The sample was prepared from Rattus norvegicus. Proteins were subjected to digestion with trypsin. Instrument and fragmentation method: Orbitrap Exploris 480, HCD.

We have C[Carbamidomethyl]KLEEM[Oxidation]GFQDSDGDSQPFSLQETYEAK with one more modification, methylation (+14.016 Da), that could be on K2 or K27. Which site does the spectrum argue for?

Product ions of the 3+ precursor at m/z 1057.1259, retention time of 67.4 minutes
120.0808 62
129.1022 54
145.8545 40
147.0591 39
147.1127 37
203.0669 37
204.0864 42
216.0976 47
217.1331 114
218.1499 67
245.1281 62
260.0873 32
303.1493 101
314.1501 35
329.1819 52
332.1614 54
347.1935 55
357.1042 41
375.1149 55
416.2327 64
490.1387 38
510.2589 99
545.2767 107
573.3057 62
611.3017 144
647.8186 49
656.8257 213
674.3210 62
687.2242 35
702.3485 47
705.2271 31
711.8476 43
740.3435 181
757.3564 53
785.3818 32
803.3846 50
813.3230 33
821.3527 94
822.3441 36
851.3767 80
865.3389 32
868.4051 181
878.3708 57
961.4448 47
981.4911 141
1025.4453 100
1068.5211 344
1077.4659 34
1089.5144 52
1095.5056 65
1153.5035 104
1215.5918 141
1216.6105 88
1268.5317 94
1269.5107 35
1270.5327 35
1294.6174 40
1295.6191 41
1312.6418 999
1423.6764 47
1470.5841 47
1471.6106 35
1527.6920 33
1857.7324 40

site: K2 | peptide: C[Carbamidomethyl]K[Methyl]LEEM[Oxidation]GFQDSDGDSQPFSLQETYEAK. ion(s): y11^2+ at 656.8257, y9 at 1068.5211 and y11 at 1312.6418 | fits: K2 | does not fit: K27.

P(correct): 90%
Interpreted peaks:
* 120.08 = imm. F
* 129.10 = y1-H2O
* 147.11 = y1
* 203.07 = internal DS
* 216.10 = internal SQ
* 217.13 = internal PF-CO
* 218.15 = y2
* 245.13 = internal PF
* 260.09 = internal SDG
* 303.15 = b2
* 314.15 = internal PFS-H2O
* 329.18 = y3-H2O
* 332.16 = internal PFS
* 347.19 = y3
* 375.11 = internal DSDG
* 416.23 = b3
* 510.26 = y4
* 545.28 = b4
* 573.31 = internal PFSLQ
* 611.30 = y5
* 647.82 = y11-H2O^2+
* 656.83 = y11^2+
* 674.32 = b5
* 702.35 = internal PFSLQE
* 711.85 = y12-H2O^2+
* 740.34 = y6
* 757.36 = b6-CH4SO
* 821.35 = b6
* 851.38 = y7-NH3
* 865.34 = b15^2+
* 868.41 = y7
* 878.37 = b7
* 961.44 = b8-CH4SO
* 981.49 = y8
* 1025.45 = b8
* 1068.52 = y9
* 1153.50 = b9
* 1215.59 = y10
* 1268.53 = b10
* 1295.62 = y11-NH3
* 1312.64 = y11
* 1423.68 = y12-NH3
* 1470.58 = b12
* 1857.73 = b16